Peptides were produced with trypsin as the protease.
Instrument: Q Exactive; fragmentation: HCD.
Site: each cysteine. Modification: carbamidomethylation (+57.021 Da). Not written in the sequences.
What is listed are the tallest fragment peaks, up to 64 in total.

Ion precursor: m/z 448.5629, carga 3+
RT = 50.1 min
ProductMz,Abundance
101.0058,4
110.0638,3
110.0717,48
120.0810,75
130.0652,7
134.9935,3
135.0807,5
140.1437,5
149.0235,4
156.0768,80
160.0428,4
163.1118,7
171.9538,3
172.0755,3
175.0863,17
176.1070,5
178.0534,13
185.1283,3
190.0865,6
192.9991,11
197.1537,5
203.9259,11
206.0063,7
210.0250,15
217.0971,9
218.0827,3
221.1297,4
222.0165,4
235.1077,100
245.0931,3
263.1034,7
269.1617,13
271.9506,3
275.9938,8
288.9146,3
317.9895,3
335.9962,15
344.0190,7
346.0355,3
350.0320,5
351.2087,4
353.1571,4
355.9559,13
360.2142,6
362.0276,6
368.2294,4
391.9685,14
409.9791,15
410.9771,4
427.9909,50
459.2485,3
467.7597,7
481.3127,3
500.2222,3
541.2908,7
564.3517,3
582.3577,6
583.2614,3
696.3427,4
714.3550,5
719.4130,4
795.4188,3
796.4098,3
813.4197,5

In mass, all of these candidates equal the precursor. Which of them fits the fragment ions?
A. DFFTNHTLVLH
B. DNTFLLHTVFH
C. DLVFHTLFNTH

A

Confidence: high
Ion assignments:
m/z 235.1077: a2+
m/z 156.0768: y1+
m/z 120.0810: immonium F
m/z 110.0717: immonium H
m/z 269.1617: y2+
m/z 467.7597: y8++
m/z 541.2908: y9++
m/z 263.1034: b2+
m/z 582.3577: y5+
m/z 360.2142: y6++
m/z 353.1571: int TNH
m/z 368.2294: y3+
m/z 351.2087: y6-H2O++
m/z 719.4130: y6+
m/z 564.3517: y5-H2O+
m/z 500.2222: int FTNH
m/z 481.3127: y4+
m/z 459.2485: y8-NH3++
m/z 245.0931: b2-H2O+